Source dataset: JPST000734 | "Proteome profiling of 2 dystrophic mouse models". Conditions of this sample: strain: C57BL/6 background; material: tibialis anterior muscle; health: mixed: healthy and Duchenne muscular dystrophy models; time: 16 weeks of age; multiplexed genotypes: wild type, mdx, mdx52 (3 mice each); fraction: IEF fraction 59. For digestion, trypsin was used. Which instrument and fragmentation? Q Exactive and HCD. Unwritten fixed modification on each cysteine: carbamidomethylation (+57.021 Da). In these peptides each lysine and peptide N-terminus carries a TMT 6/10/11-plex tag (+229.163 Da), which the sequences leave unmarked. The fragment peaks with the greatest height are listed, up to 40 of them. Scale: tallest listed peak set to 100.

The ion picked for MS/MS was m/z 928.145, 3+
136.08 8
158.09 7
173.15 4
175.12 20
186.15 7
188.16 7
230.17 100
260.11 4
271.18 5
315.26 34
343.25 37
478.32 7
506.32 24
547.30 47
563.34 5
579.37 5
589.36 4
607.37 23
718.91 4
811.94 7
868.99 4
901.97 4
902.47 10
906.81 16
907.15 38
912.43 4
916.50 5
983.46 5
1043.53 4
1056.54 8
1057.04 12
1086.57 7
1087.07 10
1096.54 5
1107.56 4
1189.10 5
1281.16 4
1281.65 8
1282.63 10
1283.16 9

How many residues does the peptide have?
Its length is 19 residues.

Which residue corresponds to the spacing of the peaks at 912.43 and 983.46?
Observed 71.03, residue mass 71.04, matched to alanine (A).

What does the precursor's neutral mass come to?
2781.413 Da, where the mass equals 3 times (m/z − 1.00728).

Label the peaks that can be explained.
imm Y = 136.08; y1-17 = 158.09; y1 = 175.12; whole tag = 230.17; internal MQ = 260.11; y2-17 = 271.18; a1 = 315.26; b1 = 343.25; a2 = 478.32; b2 = 506.32; y4 = 547.30; a3 = 579.37; b3-18 = 589.36; b3 = 607.37; y13^2 = 901.97; prec-64^3 = 906.81; prec-64^3+i = 907.15; y7 = 912.43; b6-64 = 916.50; y8 = 983.46; y9 = 1096.54

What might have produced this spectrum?
1. IYTPM[Oxidation]EYKGELASYDMQLR (prob. 0.99)

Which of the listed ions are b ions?
b1, b2 and b3.

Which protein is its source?
Isocitrate dehydrogenase [NAD] subunit, mitochondrial (Idh3b, Q91VA7), residues 114 to 132.

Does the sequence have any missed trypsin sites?
1 missed: after K8.